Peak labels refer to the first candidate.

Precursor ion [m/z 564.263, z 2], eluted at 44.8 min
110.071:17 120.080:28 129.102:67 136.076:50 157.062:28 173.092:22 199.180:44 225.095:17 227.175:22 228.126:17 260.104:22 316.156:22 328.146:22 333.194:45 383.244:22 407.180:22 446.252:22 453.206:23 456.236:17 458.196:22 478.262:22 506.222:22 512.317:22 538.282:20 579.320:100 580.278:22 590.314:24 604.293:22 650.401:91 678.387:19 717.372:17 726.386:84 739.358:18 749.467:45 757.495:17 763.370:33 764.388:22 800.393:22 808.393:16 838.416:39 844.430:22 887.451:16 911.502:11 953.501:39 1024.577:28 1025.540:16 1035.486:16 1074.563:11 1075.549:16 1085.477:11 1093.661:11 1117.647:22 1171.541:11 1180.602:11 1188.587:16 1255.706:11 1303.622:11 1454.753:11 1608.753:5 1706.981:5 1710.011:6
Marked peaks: 333.194 = y2 +WK; 579.320 = y4 +FV; 678.387 = y5 +V; 838.416 = y6 +C[Carbamidomethyl]; 129.102 = y1-H2O; 157.062 = b2-H2O; 120.080 = imm. F
Best candidate: SSDC[Carbamidomethyl]VFVWK
Probability correct: 98%
Modifications: carbamidomethylation on C4
Molecular formula: C51H74N12O15S
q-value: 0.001
Precursor neutral mass: 1126.511 Da
Residues the ladder does not order: S1-D3, F6-V7, W8-K9

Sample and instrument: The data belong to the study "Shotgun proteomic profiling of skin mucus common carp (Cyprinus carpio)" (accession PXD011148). The origin of the sample is Cyprinus carpio. Conditions of this sample: material: skin mucus; treatment: Ichthyophthirius multifiliis exposure by cohabitation; time: 1 day post-exposure; group: exposed 1 day. Enzyme: trypsin. The mass spectrometer used for acquisition was TripleTOF 5600.